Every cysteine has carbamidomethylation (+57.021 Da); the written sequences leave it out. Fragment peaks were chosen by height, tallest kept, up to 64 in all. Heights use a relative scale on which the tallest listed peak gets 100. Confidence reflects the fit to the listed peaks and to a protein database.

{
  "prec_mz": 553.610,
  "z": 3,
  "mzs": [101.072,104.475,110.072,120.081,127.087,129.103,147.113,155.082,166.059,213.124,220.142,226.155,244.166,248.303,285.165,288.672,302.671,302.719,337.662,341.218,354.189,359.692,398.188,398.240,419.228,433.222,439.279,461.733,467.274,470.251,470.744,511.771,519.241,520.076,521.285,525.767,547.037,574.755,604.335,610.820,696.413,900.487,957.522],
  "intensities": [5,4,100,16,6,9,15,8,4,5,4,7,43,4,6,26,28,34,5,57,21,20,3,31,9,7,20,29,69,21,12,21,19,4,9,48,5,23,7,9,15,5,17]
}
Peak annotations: immonium Q at 101.072; immonium H at 110.072; immonium F at 120.081; GP-CO internal at 127.087; y1-H2O at 129.103; y1 at 147.113; GP internal at 155.082; y2-H2O at 226.155; y2 at 244.166; b2 at 285.165; b5-H3PO4²⁺ at 302.671; y3 at 341.218; b3-H3PO4 at 354.189; b7-H3PO4²⁺ at 359.692; y4 at 398.240; b8-H3PO4²⁺ at 433.222; b9-H3PO4²⁺ at 461.733; b4-H3PO4 at 467.274; y10-NH3²⁺ at 470.744; b10-H3PO4²⁺ at 525.767; b10²⁺ at 574.755; y12²⁺ at 604.335; b12-H3PO4²⁺ at 610.820; y7 at 696.413; y9 at 900.487; y10 at 957.522
Possible identities:
#1 RQS(ph)IHGGFGQLGPPK (99%)
Modified residues: phosphorylation on S3; Molecular formula: C70H112N23O22P; Calculated monoisotopic mass: 1657.8090 Da; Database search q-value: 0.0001; Species: Neurospora crassa; Observed mass: 1657.808 Da; Stretches of unproven order: R1-Q2, I4-H5, G7-F8, G9-Q10

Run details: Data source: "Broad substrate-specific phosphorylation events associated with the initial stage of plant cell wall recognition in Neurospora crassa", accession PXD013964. Sample source (organism): Neurospora crassa. Conditions of this sample: strain: FGSC 2489; genotype: wild type; medium: Vogel's salts, pre-grown on 2% sucrose; treatment: glucomannodextrins; dose: 2 mM; time: 2 minute; extract: IMAC phosphopeptide enrichment. Digestion enzyme: trypsin. Spectra were acquired on Q Exactive.